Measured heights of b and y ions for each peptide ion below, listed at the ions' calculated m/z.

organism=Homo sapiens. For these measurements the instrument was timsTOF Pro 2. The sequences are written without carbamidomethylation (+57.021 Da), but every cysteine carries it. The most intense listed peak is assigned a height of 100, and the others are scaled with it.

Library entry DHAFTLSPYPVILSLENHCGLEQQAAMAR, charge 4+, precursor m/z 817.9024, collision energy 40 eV
<pre>
- 1371.626 | 26 y12
- 1234.567 | 32 y11
- 1228.600 | 53 b11
- 1119.062 | 68 y20(2+)
- 1074.536 | 17 y10
- 1070.536 | 39 y19(2+)
- 1032.479 | 35 b9
- 1021.001 | 35 y18(2+)
- 1017.515 | 13 y9
- 964.459 | 30 y17(2+)
- 907.917 | 42 y16(2+)
- 904.431 | 41 y8
- 869.415 | 37 b8
- 864.401 | 32 y15(2+)
- 807.859 | 77 y14(2+)
- 775.388 | 32 y7
- 772.362 | 34 b7
- 743.338 | 37 y13(2+)
- 686.316 | 23 y12(2+)
- 685.330 | 34 b6
- 671.346 | 57 b12(2+)
- 647.329 | 47 y6
- 614.803 | 22 b11(2+)
- 572.246 | 54 b5
- 565.269 | 3 b10(2+)
- 519.271 | 48 y5
- 471.199 | 53 b4
- 388.198 | 19 y7(2+)
- 386.685 | 31 b7(2+)
- 324.130 | 62 b3
- 253.093 | 100 b2
</pre>

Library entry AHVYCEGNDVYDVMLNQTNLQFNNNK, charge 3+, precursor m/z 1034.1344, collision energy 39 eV
<pre>
- 1522.627 | 3 b13
- 1447.729 | 18 y12
- 1423.558 | 20 b12
- 1334.645 | 15 y11
- 1308.531 | 17 b11
- 1233.047 | 27 b21(2+)
- 1169.017 | 30 b20(2+)
- 1145.468 | 26 b10
- 1092.543 | 34 y9
- 1055.454 | 44 b18(2+)
- 991.496 | 21 y8
- 940.901 | 40 b16(2+)
- 896.936 | 57 y15(2+)
- 883.879 | 26 b15(2+)
- 877.453 | 16 y7
- 827.337 | 49 b14(2+)
- 817.330 | 12 b7
- 764.369 | 39 y6
- 761.817 | 100 b13(2+)
- 760.308 | 38 b6
- 724.368 | 42 y12(2+)
- 712.283 | 30 b12(2+)
- 636.310 | 24 y5
- 631.266 | 49 b5
- 573.238 | 38 b10(2+)
- 523.703 | 21 b9(2+)
- 489.242 | 47 y4
- 471.235 | 13 b4
- 375.199 | 23 y3
</pre>

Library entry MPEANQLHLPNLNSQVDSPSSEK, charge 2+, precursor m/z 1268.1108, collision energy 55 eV
<pre>
- 1501.713 | 73 y14
- 1358.688 | 83 b12
- 848.400 | 44 y8
- 634.304 | 93 y6
- 547.272 | 100 y5
</pre>

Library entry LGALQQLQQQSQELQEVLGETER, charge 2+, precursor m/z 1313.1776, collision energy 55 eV
<pre>
- 1452.744 | 69 b13
- 1430.712 | 66 y12
- 1173.611 | 54 y10
- 1108.611 | 100 b10
- 932.468 | 37 y8
- 852.494 | 63 b8
- 803.426 | 58 y7
- 724.435 | 49 b7
- 704.357 | 64 y6
- 611.351 | 52 b6
- 591.273 | 83 y5
- 534.252 | 70 y4
- 483.293 | 56 b5
- 405.209 | 65 y3
- 304.162 | 68 y2
</pre>

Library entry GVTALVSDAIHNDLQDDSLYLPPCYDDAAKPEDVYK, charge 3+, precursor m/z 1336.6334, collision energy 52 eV
<pre>
- 1064.573 | 4 b11
- 1064.513 | 72 b20(2+)
- 1022.472 | 24 y17(2+)
- 1020.536 | 50 y9
- 884.398 | 100 y15(2+)
- 878.462 | 72 y7
- 767.897 | 29 b15(2+)
- 750.367 | 67 y6
- 541.334 | 62 b6
- 524.271 | 44 y4
- 442.266 | 28 b5
- 329.182 | 23 b4
</pre>

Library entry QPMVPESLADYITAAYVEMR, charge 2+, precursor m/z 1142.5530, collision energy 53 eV
<pre>
- 1331.630 | 17 y11
- 1216.603 | 60 y10
- 1053.540 | 12 y9
- 940.456 | 33 y8
- 882.439 | 36 b8
- 839.408 | 77 y7
- 769.355 | 46 b7
- 768.371 | 30 y6
- 697.334 | 100 y5
- 534.270 | 43 y4
- 456.228 | 48 b4
- 435.202 | 49 y3
- 357.159 | 73 b3
- 306.159 | 37 y2
</pre>

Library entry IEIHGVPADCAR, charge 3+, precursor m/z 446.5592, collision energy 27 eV
<pre>
- 982.452 | 21 y9
- 845.393 | 34 y8
- 788.372 | 27 y7
- 689.304 | 100 y6
- 649.367 | 36 b6
- 612.793 | 41 y11(2+)
- 592.251 | 47 y5
- 550.298 | 37 b5
- 548.272 | 37 y10(2+)
- 521.214 | 53 y4
- 493.277 | 27 b4
- 491.730 | 35 y9(2+)
- 406.187 | 26 y3
- 394.690 | 61 y7(2+)
- 345.155 | 24 y6(2+)
</pre>

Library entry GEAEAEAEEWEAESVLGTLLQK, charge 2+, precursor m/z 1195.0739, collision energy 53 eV
<pre>
- 1473.795 | 21 y13
- 1287.715 | 58 y12
- 1158.673 | 30 y11
- 1102.432 | 62 b10
- 1087.636 | 51 y10
- 958.593 | 67 y9
- 916.353 | 35 b9
- 871.561 | 37 y8
- 787.310 | 52 b8
- 772.493 | 61 y7
- 659.409 | 63 y6
- 658.268 | 42 b7
- 602.387 | 100 y5
- 587.231 | 44 b6
- 501.340 | 61 y4
- 458.188 | 50 b5
- 387.151 | 64 b4
- 258.108 | 92 b3
</pre>

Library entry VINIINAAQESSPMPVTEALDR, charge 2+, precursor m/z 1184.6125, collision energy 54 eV
<pre>
- 1431.678 | 54 y13
- 1302.636 | 38 y12
- 1215.604 | 25 y11
- 1128.572 | 10 y10
- 937.547 | 77 b9
- 900.479 | 37 y8
- 809.488 | 38 b8
- 738.451 | 95 b7
- 704.357 | 39 y6
- 667.414 | 24 b6
- 553.371 | 62 b5
- 474.267 | 100 y4
- 440.287 | 30 b4
- 403.230 | 67 y3
- 327.203 | 39 b3
</pre>

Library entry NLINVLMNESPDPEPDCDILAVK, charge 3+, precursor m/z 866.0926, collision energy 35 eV
<pre>
- 1371.646 | 27 y12
- 1340.651 | 17 b12
- 1256.619 | 41 y11
- 1128.572 | 26 b10
- 1041.540 | 16 b9
- 1030.524 | 16 y9
- 1021.974 | 37 y18(2+)
- 933.471 | 20 y8
- 912.497 | 7 b8
- 899.912 | 30 y16(2+)
- 818.444 | 19 y7
- 798.454 | 36 b7
- 778.369 | 36 y14(2+)
- 734.853 | 100 y13(2+)
- 686.327 | 32 y12(2+)
- 667.414 | 28 b6
- 628.813 | 47 y11(2+)
- 554.330 | 43 b5
- 515.766 | 66 y9(2+)
- 455.261 | 21 b4
- 341.218 | 26 b3
</pre>

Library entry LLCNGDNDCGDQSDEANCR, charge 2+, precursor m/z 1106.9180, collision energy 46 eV
<pre>
- 1234.446 | 77 b11
- 1151.438 | 88 y10
- 1062.398 | 69 b9
- 979.390 | 84 y8
- 902.367 | 88 b8
- 851.331 | 76 y7
- 787.340 | 43 b7
- 764.299 | 69 y6
- 673.297 | 58 b6
- 649.272 | 66 y5
- 520.230 | 94 y4
- 501.249 | 100 b4
- 449.193 | 50 y3
</pre>

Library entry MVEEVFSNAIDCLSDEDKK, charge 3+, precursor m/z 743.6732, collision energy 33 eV
<pre>
- 1109.478 | 58 y9
- 1049.486 | 77 y18(2+)
- 1007.450 | 67 b9
- 999.952 | 91 y17(2+)
- 994.451 | 68 y8
- 935.430 | 100 y16(2+)
- 870.909 | 72 y15(2+)
- 834.420 | 55 y7
- 822.370 | 84 b7
- 821.375 | 44 y14(2+)
- 747.841 | 99 y13(2+)
- 721.336 | 68 y6
- 634.304 | 54 y5
- 611.785 | 50 y10(2+)
- 588.270 | 35 b5
- 519.277 | 49 y4
- 489.201 | 80 b4
- 417.714 | 69 y7(2+)
- 390.235 | 61 y3
- 360.159 | 77 b3
- 231.116 | 53 b2
</pre>

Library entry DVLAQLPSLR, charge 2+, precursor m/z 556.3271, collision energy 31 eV
<pre>
- 897.552 | 52 y8
- 784.468 | 100 y7
- 713.430 | 62 y6
- 640.366 | 8 b6
- 585.372 | 68 y5
- 527.282 | 47 b5
- 472.288 | 55 y4
- 399.224 | 52 b4
</pre>

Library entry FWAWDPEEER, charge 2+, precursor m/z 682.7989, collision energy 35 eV
<pre>
- 1031.443 | 100 y8
- 960.406 | 53 y7
- 774.326 | 87 y6
- 706.298 | 52 b5
- 659.299 | 99 y5
- 562.247 | 34 y4
- 433.204 | 65 y3
- 405.192 | 42 b3
- 334.155 | 56 b2
- 304.162 | 47 y2
</pre>